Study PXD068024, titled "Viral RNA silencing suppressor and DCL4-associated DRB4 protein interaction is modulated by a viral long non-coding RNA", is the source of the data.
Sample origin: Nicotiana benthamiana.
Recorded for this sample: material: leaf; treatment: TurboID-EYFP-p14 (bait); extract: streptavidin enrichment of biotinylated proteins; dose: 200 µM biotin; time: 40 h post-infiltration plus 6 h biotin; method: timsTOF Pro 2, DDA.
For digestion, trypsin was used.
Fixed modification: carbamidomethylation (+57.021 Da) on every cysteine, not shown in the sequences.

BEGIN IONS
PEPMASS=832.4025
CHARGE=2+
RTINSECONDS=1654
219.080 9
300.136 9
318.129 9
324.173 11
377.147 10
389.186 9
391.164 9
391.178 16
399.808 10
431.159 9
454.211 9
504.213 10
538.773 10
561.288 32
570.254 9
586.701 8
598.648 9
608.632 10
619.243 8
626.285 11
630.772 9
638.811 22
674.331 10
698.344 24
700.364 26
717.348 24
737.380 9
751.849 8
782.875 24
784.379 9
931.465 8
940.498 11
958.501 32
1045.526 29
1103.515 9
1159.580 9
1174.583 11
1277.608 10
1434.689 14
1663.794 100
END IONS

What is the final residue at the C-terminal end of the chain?
Lysine (K).

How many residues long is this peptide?
Number of residues: 15.

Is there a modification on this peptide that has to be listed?
The answer is no.

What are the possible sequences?
VMSATESFIHGLDEK
Certainty: 99%

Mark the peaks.
b3-H2O	300.136
int. TES	318.129
b4	389.186
int. MSAT	391.164
y3	391.178
y5	561.288
y6	698.344
y13++	717.348
y14++	782.875
y8-H2O	940.498
y8	958.501
y9	1045.526
b10	1103.515
y10	1174.583
p	1663.794

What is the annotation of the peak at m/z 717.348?
What appears at m/z 717.348 is y13++, namely the last 13 residues (SATESFIHGLDEK), charge 2+.

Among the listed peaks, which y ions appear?
y3, y5, y6, y8, y9, y10, y13 and y14.

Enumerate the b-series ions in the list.
b4 and b10.